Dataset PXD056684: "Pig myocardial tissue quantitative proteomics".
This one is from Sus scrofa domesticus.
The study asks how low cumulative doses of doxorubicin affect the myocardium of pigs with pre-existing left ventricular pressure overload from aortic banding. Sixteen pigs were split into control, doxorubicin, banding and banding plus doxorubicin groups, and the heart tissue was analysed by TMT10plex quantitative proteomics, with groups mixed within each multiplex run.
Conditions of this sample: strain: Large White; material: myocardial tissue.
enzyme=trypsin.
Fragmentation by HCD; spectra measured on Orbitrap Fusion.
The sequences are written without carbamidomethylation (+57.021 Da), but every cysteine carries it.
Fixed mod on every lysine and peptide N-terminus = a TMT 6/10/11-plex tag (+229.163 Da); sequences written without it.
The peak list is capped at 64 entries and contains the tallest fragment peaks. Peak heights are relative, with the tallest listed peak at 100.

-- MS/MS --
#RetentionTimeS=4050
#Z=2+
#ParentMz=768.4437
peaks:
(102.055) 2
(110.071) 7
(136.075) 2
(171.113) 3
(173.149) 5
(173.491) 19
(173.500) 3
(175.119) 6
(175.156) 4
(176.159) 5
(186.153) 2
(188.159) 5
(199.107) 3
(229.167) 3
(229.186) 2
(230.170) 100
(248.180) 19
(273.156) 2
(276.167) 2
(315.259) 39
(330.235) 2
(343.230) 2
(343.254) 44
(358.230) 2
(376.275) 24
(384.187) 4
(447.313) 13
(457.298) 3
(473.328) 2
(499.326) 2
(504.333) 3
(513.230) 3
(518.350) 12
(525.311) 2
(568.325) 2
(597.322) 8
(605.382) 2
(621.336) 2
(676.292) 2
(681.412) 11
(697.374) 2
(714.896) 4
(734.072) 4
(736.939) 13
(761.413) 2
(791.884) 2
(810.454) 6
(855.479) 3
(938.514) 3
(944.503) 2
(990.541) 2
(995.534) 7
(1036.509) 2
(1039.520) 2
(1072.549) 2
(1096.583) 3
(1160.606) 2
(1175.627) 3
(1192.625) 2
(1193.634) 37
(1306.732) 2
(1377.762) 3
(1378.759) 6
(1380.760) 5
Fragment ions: 376.275 = y1, 447.313 = y2, 518.350 = y3, 681.412 = y4, 810.454 = y5, 938.514 = y6, 995.534 = y7, 1096.583 = y8, 1193.634 = y9, 597.322 = y9^2, 343.254 = b1, 855.479 = b6, 1160.606 = b9, 1175.627 = y9-H2O, 1072.549 = b8-NH3, 315.259 = a1, 171.113 = int. PT-CO, 199.107 = int. PT, 384.187 = int. PTGQ, 513.230 = int. PTGQE, 676.292 = int. PTGQEY, 102.055 = imm E, 136.075 = imm Y, 230.170 = whole tag
Match: IPTGQEYAAK 99%
Modifications: only the fixed ones
Elemental formula: C64[13C]8H116N14[15N]2O20
Bond coverage: 9 of 9
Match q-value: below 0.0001
Measured neutral mass: 1534.873 Da
Residues the ladder does not order: none